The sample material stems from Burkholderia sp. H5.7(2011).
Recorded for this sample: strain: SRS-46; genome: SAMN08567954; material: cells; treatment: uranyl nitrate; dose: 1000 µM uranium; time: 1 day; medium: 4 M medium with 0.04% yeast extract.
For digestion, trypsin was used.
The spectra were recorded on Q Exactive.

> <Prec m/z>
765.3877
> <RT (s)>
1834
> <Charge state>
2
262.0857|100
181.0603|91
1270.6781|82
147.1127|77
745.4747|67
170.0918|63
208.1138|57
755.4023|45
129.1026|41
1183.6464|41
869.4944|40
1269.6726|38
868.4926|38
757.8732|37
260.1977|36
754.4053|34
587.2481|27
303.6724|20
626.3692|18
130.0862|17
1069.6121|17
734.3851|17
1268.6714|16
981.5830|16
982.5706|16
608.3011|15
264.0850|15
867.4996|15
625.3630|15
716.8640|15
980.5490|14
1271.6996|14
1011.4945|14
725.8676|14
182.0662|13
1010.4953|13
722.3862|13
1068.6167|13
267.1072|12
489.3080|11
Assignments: y1-H2O (129.1026), y1-NH3 (130.0862), y1 (147.1127), y2 (260.1977), b2 (262.0857), y5 (625.3630), y6 (754.4053), y7 (867.4996), y11 (1268.6714)
Suggested sequence: NM[Oxidation]SNSLIEHEVIK
Chance of being right: 99%
Alternatives: nothing close
Modifications: oxidation on M2; Chemical formula: C64H108N18O23S; Matched intensity: 28%; Cleavages seen: 6 of 12; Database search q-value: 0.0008; Neutral mass: 1528.761 Da